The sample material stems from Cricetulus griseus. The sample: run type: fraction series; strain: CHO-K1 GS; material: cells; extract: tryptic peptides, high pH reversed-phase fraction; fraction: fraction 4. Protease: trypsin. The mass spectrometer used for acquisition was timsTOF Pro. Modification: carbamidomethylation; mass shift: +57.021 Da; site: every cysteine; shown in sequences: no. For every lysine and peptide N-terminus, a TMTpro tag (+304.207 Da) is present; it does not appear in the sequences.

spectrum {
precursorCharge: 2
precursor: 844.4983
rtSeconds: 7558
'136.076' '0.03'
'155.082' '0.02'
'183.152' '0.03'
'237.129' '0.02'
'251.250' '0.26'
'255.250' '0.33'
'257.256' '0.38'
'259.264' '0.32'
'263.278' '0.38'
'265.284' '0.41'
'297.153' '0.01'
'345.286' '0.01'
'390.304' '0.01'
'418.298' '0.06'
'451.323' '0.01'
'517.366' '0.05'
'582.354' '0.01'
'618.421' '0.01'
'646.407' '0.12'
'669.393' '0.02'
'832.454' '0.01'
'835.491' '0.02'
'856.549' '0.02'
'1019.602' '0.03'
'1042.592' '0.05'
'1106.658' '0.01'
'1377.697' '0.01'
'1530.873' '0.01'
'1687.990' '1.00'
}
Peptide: LVEPLYSMK [fairly high]
Elemental formula: C66[13C]14H132N12[15N]4O20S
Calculated monoisotopic mass: 1686.9876 Da
Precursor error: -3.3 ppm
Share of listed intensity explained: 40%
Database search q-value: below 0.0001
Protein: Glucosamine-6-phosphate isomerase (Gnpda2, A0A061IKH1)
Taxon: Cricetulus griseus
Observed mass: 1686.982 Da
Order taken from the database: P4-L5
Peak labels: {"136.08": "immonium Y", "390.30": "a(1)", "418.30": "b(1)", "451.32": "y(1)", "517.37": "b(2)", "582.35": "y(2)", "618.42": "a(3)", "646.41": "b(3)", "669.39": "y(3)", "832.45": "y(4)", "835.49": "p-H2O²⁺", "856.55": "b(5)", "1019.60": "b(6)", "1042.59": "y(6)", "1106.66": "b(7)", "1687.99": "p"}